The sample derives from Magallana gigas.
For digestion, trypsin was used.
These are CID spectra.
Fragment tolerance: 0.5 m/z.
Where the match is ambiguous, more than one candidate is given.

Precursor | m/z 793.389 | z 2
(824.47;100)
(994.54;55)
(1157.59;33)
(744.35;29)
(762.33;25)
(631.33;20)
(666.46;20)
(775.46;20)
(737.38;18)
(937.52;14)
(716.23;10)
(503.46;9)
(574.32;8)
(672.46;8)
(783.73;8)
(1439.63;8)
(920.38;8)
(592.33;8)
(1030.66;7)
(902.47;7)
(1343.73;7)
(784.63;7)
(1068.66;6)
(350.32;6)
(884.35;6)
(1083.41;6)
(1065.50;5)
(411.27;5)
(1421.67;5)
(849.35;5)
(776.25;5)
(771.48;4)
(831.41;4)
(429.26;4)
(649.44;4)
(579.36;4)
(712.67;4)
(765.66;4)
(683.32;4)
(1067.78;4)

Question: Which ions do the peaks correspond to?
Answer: y4+ 503.46 | y5+ +Y 666.46 | y6+ +A 737.38 | y7+ +S 824.47 | y8+ +I 937.52 | y9+ +G 994.54 | y10+ +Y 1157.59 | y10++ 579.36 | y12+ +GE 1343.73 | y12++ 672.46 | b4+ 429.26 | b5+ +Y 592.33 | b7+ +GI 762.33 | b8+ +S 849.35 | b9+ +A 920.38 | b10+ +Y 1083.41 | b4-H2O+ 411.27 | b5-H2O+ 574.32 | b6-H2O+ 631.33 | b7-H2O+ 744.35 | b8-H2O+ 831.41 | b9-H2O+ 902.47 | b10-H2O+ 1065.50 | b13-H2O+ 1421.67

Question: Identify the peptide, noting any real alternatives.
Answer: ELGEYGISAYQEVK
Estimated confidence: confident